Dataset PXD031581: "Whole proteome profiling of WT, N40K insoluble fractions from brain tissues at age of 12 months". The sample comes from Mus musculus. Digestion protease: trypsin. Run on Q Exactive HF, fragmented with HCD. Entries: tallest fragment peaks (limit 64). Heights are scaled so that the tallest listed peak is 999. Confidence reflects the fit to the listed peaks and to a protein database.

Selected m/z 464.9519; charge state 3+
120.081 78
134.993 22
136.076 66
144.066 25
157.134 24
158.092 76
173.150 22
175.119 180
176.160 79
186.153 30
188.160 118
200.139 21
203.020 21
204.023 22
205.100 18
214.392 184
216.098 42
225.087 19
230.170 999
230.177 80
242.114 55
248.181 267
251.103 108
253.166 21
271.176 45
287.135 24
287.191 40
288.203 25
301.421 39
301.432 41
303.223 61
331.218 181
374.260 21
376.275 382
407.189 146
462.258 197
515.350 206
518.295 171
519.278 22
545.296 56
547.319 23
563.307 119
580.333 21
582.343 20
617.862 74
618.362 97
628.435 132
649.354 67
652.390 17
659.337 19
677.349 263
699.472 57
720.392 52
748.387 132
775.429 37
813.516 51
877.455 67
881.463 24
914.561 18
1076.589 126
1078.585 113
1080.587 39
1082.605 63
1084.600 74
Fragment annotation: 230.170 (whole tag) | 376.275 (y1) | 677.349 (b4) | 515.350 (y2-NH3) | 462.258 (b2) | 331.218 (b1) | 628.435 (y3-NH3) | 748.387 (b5) | 563.307 (b3) | 649.354 (a4) | 303.223 (a1) | 699.472 (y4-NH3) | 545.296 (b3-H2O) | 720.392 (a5) | 813.516 (y5-NH3) | 287.135 (internal TNA) | 659.337 (b4-H2O) | 914.561 (y6-NH3)
Rank 1: [TMT6plex]-TMTNALRK[TMT6plex] - 0.99
Modified residues: a TMT 6/10/11-plex tag on the N-terminus and a TMT 6/10/11-plex tag on K8; Theoretical neutral mass: 1391.8324 Da; Precursor mass error: +1.0 ppm; Backbone bonds with an ion: 6 of 7; From protein: 26S proteasome non-ATPase regulatory subunit 3 (Psmd3, P14685); Protein's organism: Mus musculus